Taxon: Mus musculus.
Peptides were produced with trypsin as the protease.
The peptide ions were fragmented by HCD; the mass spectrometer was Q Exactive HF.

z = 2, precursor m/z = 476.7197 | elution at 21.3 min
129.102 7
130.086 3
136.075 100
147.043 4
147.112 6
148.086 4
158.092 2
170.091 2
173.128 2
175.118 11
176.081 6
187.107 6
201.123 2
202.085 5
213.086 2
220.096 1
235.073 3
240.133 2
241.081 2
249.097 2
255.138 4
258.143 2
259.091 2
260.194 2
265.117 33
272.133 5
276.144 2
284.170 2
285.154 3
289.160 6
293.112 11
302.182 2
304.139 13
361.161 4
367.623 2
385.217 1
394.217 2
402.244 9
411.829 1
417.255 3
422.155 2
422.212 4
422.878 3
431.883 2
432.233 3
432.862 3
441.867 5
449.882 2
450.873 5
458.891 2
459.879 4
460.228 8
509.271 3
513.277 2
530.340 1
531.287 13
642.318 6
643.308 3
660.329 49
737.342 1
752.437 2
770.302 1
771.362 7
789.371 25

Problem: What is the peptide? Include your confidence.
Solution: YEEEINR, confident, 99%

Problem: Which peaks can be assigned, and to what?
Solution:
136.075  imm Y
158.092  y1-NH3
175.118  y1
241.081  internal-EE-H2O
259.091  internal-EE
265.117  a2
272.133  y2-NH3
289.160  y2
293.112  b2
385.217  y3-NH3
402.244  y3
422.155  b3
513.277  y4-H2O
531.287  y4
642.318  y5-H2O
643.308  y5-NH3
660.329  y5
771.362  y6-H2O
789.371  y6

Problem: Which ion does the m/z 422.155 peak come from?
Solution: The peak at m/z 422.155 is the ion b3, which here means the first 3 residues (YEE), charge 1+.